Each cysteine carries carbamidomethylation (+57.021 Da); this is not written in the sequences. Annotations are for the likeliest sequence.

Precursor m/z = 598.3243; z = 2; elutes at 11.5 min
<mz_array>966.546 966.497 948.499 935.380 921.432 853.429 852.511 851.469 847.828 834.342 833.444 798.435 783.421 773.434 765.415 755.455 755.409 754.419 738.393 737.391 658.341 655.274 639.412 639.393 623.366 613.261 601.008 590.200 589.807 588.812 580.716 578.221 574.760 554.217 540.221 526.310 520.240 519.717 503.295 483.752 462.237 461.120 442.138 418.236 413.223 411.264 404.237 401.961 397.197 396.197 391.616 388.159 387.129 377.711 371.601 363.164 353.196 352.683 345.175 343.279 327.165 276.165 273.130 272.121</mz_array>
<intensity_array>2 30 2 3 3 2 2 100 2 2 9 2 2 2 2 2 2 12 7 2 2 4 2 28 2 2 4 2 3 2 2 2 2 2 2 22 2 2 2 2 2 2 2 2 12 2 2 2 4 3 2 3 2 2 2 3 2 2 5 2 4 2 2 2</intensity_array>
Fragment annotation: 276.165 is y2, 413.223 is y3, 526.310 is y4, 639.393 is y5, 754.419 is y6, 377.711 is y6++, 851.469 is y7, 966.497 is y8, 483.752 is y8++, 345.175 is b3, 783.421 is b7, 396.197 is y3-NH3, 737.391 is y6-NH3, 327.165 is b3-H2O, 540.221 is b5-NH3, 765.415 is b7-H2O, 589.807 is precursor-NH3++
Best candidate: TKDPDILHTR (confidence 0.99)
PTMs: none; Formula: C51H86N16O17; Error: -1.4 ppm; Cleavages seen: 7 of 9; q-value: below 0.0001; Neutral mass: 1194.634 Da; Order not shown by the fragments: T1-K2, T9-R10

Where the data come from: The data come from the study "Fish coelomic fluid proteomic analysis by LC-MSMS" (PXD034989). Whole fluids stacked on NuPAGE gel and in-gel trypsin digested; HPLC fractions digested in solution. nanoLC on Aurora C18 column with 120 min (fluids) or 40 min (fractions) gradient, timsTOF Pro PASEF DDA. The protein sample was treated with trypsin for digestion. MS instrument: timsTOF Pro.